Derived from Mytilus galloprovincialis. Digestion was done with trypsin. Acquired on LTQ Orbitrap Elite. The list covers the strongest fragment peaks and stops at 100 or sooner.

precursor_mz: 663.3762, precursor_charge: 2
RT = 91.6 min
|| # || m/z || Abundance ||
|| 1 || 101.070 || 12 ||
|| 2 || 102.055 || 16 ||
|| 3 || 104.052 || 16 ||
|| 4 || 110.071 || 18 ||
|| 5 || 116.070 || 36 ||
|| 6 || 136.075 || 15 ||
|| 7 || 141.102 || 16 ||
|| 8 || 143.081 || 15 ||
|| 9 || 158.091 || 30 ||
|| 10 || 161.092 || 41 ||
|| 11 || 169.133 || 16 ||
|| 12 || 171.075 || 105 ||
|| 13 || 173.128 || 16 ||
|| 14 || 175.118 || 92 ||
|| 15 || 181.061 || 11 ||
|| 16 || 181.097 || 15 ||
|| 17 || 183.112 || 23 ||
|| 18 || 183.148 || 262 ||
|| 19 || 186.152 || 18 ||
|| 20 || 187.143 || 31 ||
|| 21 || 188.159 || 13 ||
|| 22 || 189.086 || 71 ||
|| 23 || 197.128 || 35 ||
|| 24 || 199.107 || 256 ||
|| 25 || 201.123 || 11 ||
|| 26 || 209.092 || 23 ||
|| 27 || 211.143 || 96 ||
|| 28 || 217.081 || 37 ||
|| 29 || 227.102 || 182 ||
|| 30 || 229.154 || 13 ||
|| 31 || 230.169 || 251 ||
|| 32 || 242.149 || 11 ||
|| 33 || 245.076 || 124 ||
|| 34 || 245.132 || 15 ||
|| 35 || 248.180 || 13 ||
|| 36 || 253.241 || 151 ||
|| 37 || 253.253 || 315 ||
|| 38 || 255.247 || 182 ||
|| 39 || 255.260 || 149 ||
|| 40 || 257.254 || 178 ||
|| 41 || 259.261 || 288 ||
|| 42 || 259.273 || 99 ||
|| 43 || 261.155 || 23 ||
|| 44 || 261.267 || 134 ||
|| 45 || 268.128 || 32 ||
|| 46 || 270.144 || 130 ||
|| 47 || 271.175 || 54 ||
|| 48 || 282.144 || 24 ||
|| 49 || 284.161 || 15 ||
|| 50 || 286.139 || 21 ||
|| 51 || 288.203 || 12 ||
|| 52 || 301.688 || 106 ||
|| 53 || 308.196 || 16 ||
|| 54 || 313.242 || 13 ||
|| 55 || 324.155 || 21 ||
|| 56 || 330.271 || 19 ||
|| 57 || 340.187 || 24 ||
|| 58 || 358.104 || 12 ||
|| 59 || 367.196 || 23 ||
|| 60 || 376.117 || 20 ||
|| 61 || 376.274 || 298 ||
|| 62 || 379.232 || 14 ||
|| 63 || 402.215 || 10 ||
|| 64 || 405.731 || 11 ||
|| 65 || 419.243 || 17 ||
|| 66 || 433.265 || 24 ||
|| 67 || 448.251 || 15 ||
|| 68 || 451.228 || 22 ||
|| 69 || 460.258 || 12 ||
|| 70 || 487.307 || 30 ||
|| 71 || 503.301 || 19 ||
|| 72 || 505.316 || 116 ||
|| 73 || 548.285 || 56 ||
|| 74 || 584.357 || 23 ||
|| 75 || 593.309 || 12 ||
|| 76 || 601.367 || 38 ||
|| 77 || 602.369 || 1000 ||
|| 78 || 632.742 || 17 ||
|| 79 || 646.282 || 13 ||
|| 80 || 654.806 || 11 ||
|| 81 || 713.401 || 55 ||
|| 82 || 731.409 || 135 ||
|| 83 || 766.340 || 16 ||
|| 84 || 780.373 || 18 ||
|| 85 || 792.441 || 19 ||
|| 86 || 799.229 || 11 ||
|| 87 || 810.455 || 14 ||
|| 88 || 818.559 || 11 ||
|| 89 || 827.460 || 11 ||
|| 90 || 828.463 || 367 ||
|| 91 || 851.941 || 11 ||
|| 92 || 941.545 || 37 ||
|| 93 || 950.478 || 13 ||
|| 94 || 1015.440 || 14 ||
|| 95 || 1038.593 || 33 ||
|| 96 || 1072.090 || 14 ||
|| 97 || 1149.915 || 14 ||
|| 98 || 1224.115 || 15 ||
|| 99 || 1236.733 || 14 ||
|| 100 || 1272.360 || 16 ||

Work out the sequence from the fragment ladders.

At charge 2+, a precursor m/z of 663.3762 gives a neutral mass of 1324.738 Da.

y series, read from the C-terminus, starting from water plus a proton (19.018):
y1 376.274: +357.256 = K(+229.16)
y2 505.316: +129.042 = E
y3 602.369: +97.053 = P
y4 731.409: +129.040 = E
y5 828.463: +97.054 = P
y6 941.545: +113.082 = L/I
y7 1038.593: +97.048 = P
The gap from the last y ion to the whole peptide (MH+) is 287.15, which corresponds to a gap that fits M + R (order open)

Starting from a proton (1.007), the b series reads from the N-terminus:
b2 189.086: +188.079 = a gap that fits G + M, or S + T (order open)
b ion 950.478: +761.392 = residues left unassigned
(MH+ - H2O) less the final b ion: 357.26 = K(+229.16)

Across the two ladders, b 189.086 to the complement of y 1038.593: 99.07 = V

Together the steps give [188.079 Da]VPLPEPEK[TMT6plex], with each open stretch written as its mass. Leu and Ile weigh the same, so both are written L.

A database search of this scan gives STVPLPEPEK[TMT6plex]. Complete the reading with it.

ST accounts for the 188.079 gap (calc. 188.080).
The whole peptide comes to 1324.744 Da, against 1324.738 measured.

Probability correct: 99%
Assignments:
y1 376.27
y2 505.32
y3 602.37
y4 731.41
y5 828.46
y6 941.55
y7 1038.59
b2 189.09
b9 950.48
y2-H2O 487.31
y3-H2O 584.36
y4-H2O 713.40
y5-H2O 810.46
y5-H2O^2 405.73
b2-H2O 171.08
b3-H2O 270.14
b4-H2O 367.20
a2 161.09
int(PLP) 308.20
int(PEP) 324.16
int(LPE) 340.19
E immonium 102.06
whole tag 230.17